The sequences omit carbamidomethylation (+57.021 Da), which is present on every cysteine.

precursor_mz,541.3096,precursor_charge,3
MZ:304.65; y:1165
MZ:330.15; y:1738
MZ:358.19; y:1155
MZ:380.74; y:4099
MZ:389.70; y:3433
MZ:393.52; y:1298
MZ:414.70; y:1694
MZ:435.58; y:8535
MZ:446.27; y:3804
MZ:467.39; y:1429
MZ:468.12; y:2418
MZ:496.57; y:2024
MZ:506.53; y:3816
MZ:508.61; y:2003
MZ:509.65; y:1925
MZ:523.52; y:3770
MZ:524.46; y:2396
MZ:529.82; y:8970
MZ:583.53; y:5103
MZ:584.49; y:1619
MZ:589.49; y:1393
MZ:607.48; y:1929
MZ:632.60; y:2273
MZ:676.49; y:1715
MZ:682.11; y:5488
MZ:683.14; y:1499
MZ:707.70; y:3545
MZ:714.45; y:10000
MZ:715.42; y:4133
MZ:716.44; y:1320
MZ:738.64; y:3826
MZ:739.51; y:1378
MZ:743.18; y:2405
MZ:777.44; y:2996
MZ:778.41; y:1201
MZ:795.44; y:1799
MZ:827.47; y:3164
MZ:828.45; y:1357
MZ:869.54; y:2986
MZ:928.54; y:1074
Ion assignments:
| m/z | ion |
|---|---|
| 714.45 | y6 |
| 682.11 | b13^2 |
| 583.53 | y5 |
| 715.42 | y6 iso1 |
| 738.64 | b14^2 |
| 506.53 | b5 |
| 707.70 | y13^2 |
| 827.47 | y7 |
| 743.18 | y14^2 |
| 632.60 | b12^2 |
| 496.57 | y4 |
| 508.61 | y9^2 |
| 607.48 | b6 |
| 795.44 | b8 |
| 676.49 | b7-18 |
| 414.70 | y7^2 |
| 584.49 | y5 iso1 |
| 589.49 | b6-18 |
| 828.45 | y7 iso1 |
| 393.52 | b4 |
| 928.54 | y8 |
Likeliest peptide: HAALLTSTLMSHVLK - 99%
PTMs: none | Molecular formula: C72H124N20O20S | Mass error: +3.0 ppm | Share of listed intensity explained: 52% | Protein: Thiamine thiazole synthase, chloroplastic (THI1, A8J9T5) | Protein positions: 170-184 | Species: Chlamydomonas reinhardtii | Observed mass: 1620.907 Da | Residues the ladder does not order: A3-L4

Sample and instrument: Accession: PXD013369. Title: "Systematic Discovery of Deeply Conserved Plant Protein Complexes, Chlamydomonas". Biological source: Chlamydomonas reinhardtii. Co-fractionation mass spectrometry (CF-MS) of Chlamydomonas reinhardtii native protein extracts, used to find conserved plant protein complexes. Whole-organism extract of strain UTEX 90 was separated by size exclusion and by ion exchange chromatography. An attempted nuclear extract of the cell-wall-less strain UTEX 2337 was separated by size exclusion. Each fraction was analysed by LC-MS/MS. Recorded for this sample: run type: fraction series; material: whole cells; fraction: 50. Proteins were digested with trypsin. Fragmentation method: CID. Fragments were measured at unit resolution, so match them within 0.5 m/z.